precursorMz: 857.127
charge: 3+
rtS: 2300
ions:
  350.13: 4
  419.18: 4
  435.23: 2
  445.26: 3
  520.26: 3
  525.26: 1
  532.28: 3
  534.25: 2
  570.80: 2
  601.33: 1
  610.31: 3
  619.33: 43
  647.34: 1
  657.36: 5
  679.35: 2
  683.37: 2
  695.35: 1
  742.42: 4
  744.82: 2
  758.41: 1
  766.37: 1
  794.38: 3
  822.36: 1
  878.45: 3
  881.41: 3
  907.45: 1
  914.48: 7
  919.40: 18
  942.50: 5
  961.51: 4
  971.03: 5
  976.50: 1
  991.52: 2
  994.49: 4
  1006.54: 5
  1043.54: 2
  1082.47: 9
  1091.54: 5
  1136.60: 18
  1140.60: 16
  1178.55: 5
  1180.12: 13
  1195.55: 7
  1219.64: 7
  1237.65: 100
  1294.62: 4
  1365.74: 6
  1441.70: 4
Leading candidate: PLSPYAIYADLKPPTSPTPASTGPK
Certainty: very strong
PTMs: none; Calculated mass: 2568.3476 Da; Share of listed intensity explained: 72%; Cleavages seen: 14 of 24; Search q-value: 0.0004; Neutral mass: 2568.359 Da
Peak labels: [(657.36, "y7"), (758.41, "y8"), (942.50, "y10"), (1043.54, "y11"), (1140.60, "y12"), (570.80, "y12(2+)"), (1237.65, "y13"), (619.33, "y13(2+)"), (1365.74, "y14"), (683.37, "y14(2+)"), (914.48, "y18(2+)"), (971.03, "y19(2+)"), (1006.54, "y20(2+)"), (1136.60, "y22(2+)"), (1180.12, "y23(2+)"), (742.42, "b7"), (976.50, "b9"), (1091.54, "b10"), (1219.64, "y13-H2O"), (610.31, "y13-H2O(2+)"), (679.35, "PYAIYA internal")]

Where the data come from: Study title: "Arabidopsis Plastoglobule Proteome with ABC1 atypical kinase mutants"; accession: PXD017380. The sample comes from Arabidopsis thaliana. Cleaved with trypsin. Spectra were acquired on Q Exactive.